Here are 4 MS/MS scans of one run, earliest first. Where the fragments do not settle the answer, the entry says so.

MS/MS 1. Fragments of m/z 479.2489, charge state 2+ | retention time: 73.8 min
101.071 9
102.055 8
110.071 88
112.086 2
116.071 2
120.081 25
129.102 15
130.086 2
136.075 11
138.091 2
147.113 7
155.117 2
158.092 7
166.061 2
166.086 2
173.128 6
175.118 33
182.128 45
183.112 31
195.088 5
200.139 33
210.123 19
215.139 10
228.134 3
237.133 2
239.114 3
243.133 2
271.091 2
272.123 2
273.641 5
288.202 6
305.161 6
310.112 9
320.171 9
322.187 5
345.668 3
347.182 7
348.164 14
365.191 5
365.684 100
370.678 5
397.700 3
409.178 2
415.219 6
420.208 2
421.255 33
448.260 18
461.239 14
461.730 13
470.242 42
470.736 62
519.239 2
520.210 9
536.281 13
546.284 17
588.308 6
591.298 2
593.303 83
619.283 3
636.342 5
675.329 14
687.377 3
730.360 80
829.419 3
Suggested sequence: QVHGDVFR, 0.99
Precursor mass error: +0.5 ppm | Bond coverage: 7 of 7 | Taxon: Homo sapiens | Order not shown by the fragments: none
Peak annotations: 101.07 = a(1); 110.07 = Imm-H; 112.09 = Imm-R-NH3; 120.08 = Imm-F; 158.09 = y(1)-NH3; 175.12 = y(1); 195.09 = int HG; 200.14 = a(2); 210.12 = b(2)-H2O; 228.13 = b(2); 237.13 = int VH; 272.12 = int GDV; 305.16 = y(2)-NH3; 310.11 = int HGD; 322.19 = y(2); 347.18 = b(3)-H2O; 348.16 = b(3)-NH3; 365.19 = b(3); 365.68 = y(6)++; 415.22 = y(7)++; 421.26 = y(3); 470.24 = precursor-H2O++; 470.74 = precursor-NH3++; 520.21 = b(5)-NH3; 536.28 = y(4); 593.30 = y(5); 619.28 = b(6)-NH3; 730.36 = y(6)

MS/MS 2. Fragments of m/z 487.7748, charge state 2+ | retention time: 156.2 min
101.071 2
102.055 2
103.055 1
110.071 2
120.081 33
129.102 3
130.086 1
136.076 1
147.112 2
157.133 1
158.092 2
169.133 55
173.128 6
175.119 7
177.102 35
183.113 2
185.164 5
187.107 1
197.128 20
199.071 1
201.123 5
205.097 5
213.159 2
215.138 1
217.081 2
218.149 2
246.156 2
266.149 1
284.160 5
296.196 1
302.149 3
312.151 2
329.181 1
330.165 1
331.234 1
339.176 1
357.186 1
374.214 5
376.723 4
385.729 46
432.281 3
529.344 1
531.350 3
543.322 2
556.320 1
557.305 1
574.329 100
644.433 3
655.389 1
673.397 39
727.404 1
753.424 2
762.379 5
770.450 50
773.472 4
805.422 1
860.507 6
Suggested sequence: GFPVSLQAR, 0.99
Precursor mass error: +0.5 ppm | Bond coverage: 6 of 8 | Taxon: Homo sapiens | Order not shown by the fragments: G1-F2, S5-L6
Peak annotations: 101.07 = Imm-Q; 120.08 = Imm-F; 158.09 = y(1)-NH3; 169.13 = int PV-CO; 173.13 = int SL-CO; 175.12 = y(1); 177.10 = a(2); 183.11 = int SL-H2O; 187.11 = int VS; 197.13 = int PV; 201.12 = int SL; 205.10 = b(2); 246.16 = y(2); 266.15 = int PVS-H2O; 284.16 = int PVS; 302.15 = b(3); 329.18 = int SLQ; 357.19 = y(3)-NH3; 374.21 = y(3); 376.72 = y(7)-H2O++; 385.73 = y(7)++; 556.32 = y(5)-H2O; 557.31 = y(5)-NH3; 574.33 = y(5); 655.39 = y(6)-H2O; 673.40 = y(6); 753.42 = y(7)-NH3; 770.45 = y(7)

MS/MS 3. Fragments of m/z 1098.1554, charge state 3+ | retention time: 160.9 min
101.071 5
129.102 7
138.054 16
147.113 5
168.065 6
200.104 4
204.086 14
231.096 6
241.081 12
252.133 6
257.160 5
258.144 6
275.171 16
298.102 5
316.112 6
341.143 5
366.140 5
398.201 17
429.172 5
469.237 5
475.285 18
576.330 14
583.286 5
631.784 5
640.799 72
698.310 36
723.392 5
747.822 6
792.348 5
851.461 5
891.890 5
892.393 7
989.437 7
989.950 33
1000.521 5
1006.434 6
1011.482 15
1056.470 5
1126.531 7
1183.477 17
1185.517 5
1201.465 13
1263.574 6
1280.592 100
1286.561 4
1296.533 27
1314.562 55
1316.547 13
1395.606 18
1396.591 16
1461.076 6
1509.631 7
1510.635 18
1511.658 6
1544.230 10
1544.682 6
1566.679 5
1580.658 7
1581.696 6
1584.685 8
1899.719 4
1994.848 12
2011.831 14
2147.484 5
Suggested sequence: EEGASEEGQHFLPTAQANDPGDC[+57.0215]QFTSIQK selected as M+1, 0.80; else EEGASEEGQHFLPTAQAN[+0.9840]DPGDC[+57.0215]QFTSIQK, 0.05
Taxon: Homo sapiens
Peak annotations under the best match: 101.07 = Imm-Q; 129.10 = y(1)-H2O; 147.11 = y(1); 231.10 = a(2); 241.08 = b(2)-H2O; 257.16 = y(2)-H2O; 258.14 = y(2)-NH3; 275.17 = y(2); 298.10 = b(3)-H2O; 316.11 = b(3); 398.20 = int PTAQ; 429.17 = int QAND; 469.24 = int PTAQA; 475.29 = y(4); 576.33 = y(5); 631.78 = y(11)-H2O++; 640.80 = y(11)++; 698.31 = y(12)++; 723.39 = y(6); 747.82 = b(14)-H2O++; 792.35 = b(15)++; 851.46 = y(7); 891.89 = b(17)++; 892.39 = b(17)++ isotope; 989.44 = y(18)++; 1006.43 = b(19)++; 1011.48 = y(8); 1126.53 = y(9); 1183.48 = b(11)-H2O; 1201.47 = b(11); 1263.57 = y(11)-NH3; 1280.59 = y(11); 1286.56 = a(12); 1296.53 = b(12)-H2O; 1314.56 = b(12); 1395.61 = y(12); 1509.63 = y(13); 1510.64 = y(13) isotope; 1566.68 = b(15)-NH3; 1581.70 = y(29)++; 1994.85 = b(19)-NH3; 2011.83 = b(19)

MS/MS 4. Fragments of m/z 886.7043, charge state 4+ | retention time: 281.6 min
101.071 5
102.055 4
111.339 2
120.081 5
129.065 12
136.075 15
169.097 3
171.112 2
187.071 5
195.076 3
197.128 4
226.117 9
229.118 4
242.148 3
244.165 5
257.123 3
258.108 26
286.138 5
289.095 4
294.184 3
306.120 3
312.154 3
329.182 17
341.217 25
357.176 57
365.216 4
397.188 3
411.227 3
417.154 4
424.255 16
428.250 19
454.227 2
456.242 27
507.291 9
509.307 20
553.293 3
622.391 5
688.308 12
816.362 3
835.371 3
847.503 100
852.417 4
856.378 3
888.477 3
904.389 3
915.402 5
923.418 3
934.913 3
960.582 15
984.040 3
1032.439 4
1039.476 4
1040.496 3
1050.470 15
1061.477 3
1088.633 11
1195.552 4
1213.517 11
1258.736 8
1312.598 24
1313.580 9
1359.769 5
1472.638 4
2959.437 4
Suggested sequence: AGEVVPPAMYQFSQYVC[+57.0215]QQTGLQIPQLPAPPK selected as M+1, 0.90
Bond coverage: 15 of 31 | Taxon: Homo sapiens | Order not shown by the fragments: A1-G2, P7-M9, Y10-V16, C17-T20, G21-L22, P25-Q26, P28-A29, P31-K32
Peak annotations: 101.07 = a(2); 102.06 = Imm-E; 120.08 = Imm-F; 129.07 = b(2); 136.08 = Imm-Y; 169.10 = int PA; 171.11 = y(3)++; 187.07 = int GE; 197.13 = int VP; 226.12 = int PQ; 229.12 = int EV; 242.15 = int LQ; 244.17 = y(2); 257.12 = int QQ; 258.11 = b(3); 286.14 = int GEV; 289.10 = int C[+57.0215]Q; 329.18 = a(4); 341.22 = y(3); 357.18 = b(4); 365.22 = int VPPA; 397.19 = int PPAM; 417.15 = int C[+57.0215]QQ; 424.26 = y(8)++; 428.25 = a(5); 456.24 = b(5); 507.29 = int PQLPA; 509.31 = y(5); 553.29 = b(6); 622.39 = y(6); 688.31 = int PPAMYQ; 847.50 = y(8); 852.42 = b(9); 888.48 = y(16)++; 960.58 = y(9); 1088.63 = y(10); 1258.74 = y(12)

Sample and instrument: Derived from Homo sapiens. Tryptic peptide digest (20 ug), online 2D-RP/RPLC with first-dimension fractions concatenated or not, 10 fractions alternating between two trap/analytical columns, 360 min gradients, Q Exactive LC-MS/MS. Recorded for this sample: fraction: 10. Peptides were produced with trypsin as the protease. Fragmentation method: HCD.